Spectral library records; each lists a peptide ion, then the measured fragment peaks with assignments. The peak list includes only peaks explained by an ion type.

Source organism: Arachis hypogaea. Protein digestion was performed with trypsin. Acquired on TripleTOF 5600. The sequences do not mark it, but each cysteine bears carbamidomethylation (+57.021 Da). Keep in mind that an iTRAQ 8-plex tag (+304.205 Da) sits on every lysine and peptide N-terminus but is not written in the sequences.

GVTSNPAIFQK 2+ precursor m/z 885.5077
362.2339;66 b1
433.2999;33 a2
451.3127;58 y1
461.3076;100 b2
544.3323;21 b3-H2O
579.3737;47 y2
649.3717;39 b4
696.4031;23 y10-NH3++
726.4379;74 y3
763.4259;37 b5
839.5150;22 y4
876.5187;23 parent-H2O++
931.5004;50 b7
1007.6234;27 y6
1044.6151;35 b8
1191.6606;21 b9
1309.7188;23 y9
1319.7449;28 b10
Confidence: 0.99

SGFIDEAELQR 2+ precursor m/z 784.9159
175.1184;5 y1
286.1507;2 y2-NH3
392.2447;3 b1
416.2625;3 y3
449.2715;2 b2
568.3308;2 a3
596.3410;4 b3
616.3407;3 y5
709.4117;1 b4
727.3702;2 y6-H2O
745.3867;6 y6
824.4508;6 b5
860.4143;1 y7
953.4830;1 b6
973.4837;3 y8
1024.5183;1 b7
1120.5587;2 y9
1177.5688;3 y10
1568.8192;100 parent
Confidence: 0.99

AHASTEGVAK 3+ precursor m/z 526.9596
110.0719;73 H immonium
129.1027;8 int. GV-CO
157.0973;5 int. GV
181.1078;3 int. HA-CO
187.0715;3 int. EG
209.1030;7 int. HA
305.2095;14 tag ion
348.2540;6 a1
376.2445;100 b1
451.3153;28 y1
485.3122;13 a2
513.3034;60 b2
522.3504;40 y2
556.3458;3 a3
584.3411;24 b3
621.4182;5 y3
653.3635;13 b4-H2O
671.3749;13 b4
678.4436;14 y4
754.4095;9 b5-H2O
772.4240;2 b5
807.4915;3 y5
883.4525;5 b6-H2O
901.4576;3 b6
940.4760;5 b7-H2O
958.4900;5 b7
Confidence: 0.99

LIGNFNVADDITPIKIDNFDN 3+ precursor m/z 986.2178
230.0787;8 y2-H2O
231.0609;7 y2-NH3
302.1009;12 int. ADD
377.1448;10 y3-H2O
418.2924;100 b1
445.1959;7 int. DDIT
531.3860;29 b2
588.4022;18 b3
702.4357;46 b4
849.5127;21 b5
946.5223;7 b6-NH3
963.5375;53 b6
1034.6240;10 a7
1062.6239;41 b7
1169.6312;12 y7
1363.7369;20 b10
1379.7534;31 y9
Confidence: 0.99